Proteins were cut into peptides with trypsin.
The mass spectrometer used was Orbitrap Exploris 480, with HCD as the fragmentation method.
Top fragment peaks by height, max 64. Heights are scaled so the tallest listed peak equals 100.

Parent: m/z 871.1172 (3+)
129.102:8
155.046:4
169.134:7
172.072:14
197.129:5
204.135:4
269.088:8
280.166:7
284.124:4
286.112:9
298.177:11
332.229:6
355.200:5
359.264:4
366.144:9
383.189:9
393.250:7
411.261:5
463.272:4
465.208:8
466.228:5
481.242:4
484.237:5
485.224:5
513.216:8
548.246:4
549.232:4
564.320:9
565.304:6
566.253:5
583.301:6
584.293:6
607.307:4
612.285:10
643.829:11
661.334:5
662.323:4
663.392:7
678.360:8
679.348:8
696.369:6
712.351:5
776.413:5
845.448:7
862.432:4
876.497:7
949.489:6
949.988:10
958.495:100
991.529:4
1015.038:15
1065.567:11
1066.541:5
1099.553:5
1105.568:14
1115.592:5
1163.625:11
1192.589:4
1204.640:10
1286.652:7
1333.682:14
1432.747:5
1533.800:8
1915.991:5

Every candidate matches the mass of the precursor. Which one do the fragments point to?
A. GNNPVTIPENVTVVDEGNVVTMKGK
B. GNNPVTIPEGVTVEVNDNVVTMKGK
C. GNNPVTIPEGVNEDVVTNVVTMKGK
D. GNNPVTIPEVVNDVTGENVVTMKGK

Option B, GNNPVTIPEGVTVEVNDNVVTMKGK. b and y ions with a match: 15 for A, 21 for B, 17 for C and 15 for D.

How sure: 99%
Fragment ions: y18(2+) 958.495, y19(2+) 1015.038, y12 1333.682, y10 1105.568, b2 172.072, y22(2+) 1163.625, int(PVT) 298.177, y20(2+) 1065.567, y18-NH3(2+) 949.988, y11 1204.640, y5 564.320, b3 286.112, b4-NH3 366.144, y1-H2O 129.102, y14 1533.800, b3-NH3 269.088, b7-H2O 678.360, b5-NH3 465.208, b7-NH3 679.348, y6 663.392, y8 876.497, y16(2+) 845.448, int(PVT-H2O) 280.166, int(PV-CO) 169.134, y18-H2O(2+) 949.489, y3 332.229, b7 696.369, int(PVTI) 411.261, y13 1432.747, y18 1915.991, int(PV) 197.129, b6-NH3 566.253, y4 463.272, y2 204.135, y9 991.529, int(PEG) 284.124, b2-NH3 155.046